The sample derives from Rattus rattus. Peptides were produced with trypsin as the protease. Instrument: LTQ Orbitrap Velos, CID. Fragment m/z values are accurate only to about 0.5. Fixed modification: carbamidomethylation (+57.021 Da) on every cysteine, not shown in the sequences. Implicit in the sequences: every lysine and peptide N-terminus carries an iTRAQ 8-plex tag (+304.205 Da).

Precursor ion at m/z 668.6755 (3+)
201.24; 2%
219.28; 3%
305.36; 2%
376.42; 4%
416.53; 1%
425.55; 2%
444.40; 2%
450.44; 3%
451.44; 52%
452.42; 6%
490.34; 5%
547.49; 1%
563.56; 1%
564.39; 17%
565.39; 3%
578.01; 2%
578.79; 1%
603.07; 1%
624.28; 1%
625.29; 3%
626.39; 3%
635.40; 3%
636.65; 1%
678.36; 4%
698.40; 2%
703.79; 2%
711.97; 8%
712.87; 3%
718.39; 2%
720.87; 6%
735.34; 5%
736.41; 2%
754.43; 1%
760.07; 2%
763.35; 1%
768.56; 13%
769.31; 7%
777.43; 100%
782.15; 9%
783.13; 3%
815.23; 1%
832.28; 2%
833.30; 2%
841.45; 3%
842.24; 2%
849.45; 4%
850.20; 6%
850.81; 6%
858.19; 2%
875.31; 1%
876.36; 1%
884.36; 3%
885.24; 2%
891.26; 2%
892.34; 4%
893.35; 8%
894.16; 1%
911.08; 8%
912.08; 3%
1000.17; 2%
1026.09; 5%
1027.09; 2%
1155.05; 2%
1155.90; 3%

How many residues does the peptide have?
12 amino acid residues.

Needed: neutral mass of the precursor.
Using (m/z − 1.00728) × 3, the mass is 2003.005 Da.

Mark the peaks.
451.44	y1 +K
564.39	y2 +I
678.36	y3 +N
735.34	y4 +G
849.45	y5 +N
490.34	b2 +AN
782.15	b4 +YE
911.08	b5 +E
720.87	b10++
777.43	b11++ +I
718.39	y4-NH3
893.35	b5-H2O
626.39	b8-H2O++
768.56	b11-H2O++
625.29	a3
452.42	y1 M+1
565.39	y2 M+1
736.41	y4 M+1
783.13	b4 M+1
894.16	b5-H2O M+1
912.08	b5 M+1

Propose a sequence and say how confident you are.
{"ANYEEDENGNIK": "99%"}

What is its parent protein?
M phase phosphoprotein 6 (Mphosph6, M0RDX0, Rattus norvegicus), residues 141 to 152.

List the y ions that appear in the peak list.
y1, y2, y3, y4 and y5.

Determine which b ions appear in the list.
b2, b4, b5, b10 and b11.